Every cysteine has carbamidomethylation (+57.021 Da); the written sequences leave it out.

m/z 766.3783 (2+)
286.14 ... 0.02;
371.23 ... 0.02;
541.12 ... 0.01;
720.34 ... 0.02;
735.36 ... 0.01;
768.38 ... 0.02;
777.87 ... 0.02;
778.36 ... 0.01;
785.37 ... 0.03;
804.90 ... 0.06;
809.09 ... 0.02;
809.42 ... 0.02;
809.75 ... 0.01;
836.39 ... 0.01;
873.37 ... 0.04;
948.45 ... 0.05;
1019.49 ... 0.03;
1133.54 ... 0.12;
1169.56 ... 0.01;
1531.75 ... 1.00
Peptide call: LDGINADLSEVEEK
Estimated confidence: 90%
Mods: none
Monoisotopic mass: 1530.7413 Da
Precursor error: +0.5 ppm
Share of listed intensity explained: 81%
Source protein: site-specific DNA-methyltransferase (adenine-specific) (CSP5_1437, A0A1N5VP75)
Position in protein: 482-495
Annotation: {"p": 1531.75, "y10": 1133.54, "y8": 948.45, "y9": 1019.49, "b3": 286.14, "y6": 720.34}

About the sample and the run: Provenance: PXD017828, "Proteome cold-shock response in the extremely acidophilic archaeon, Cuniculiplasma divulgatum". Sample source (organism): Cuniculiplasma divulgatum. Recorded for this sample: strain: S5 (JCM 30642T); material: cells; medium: modified DSMZ medium 88. Proteins were digested with trypsin.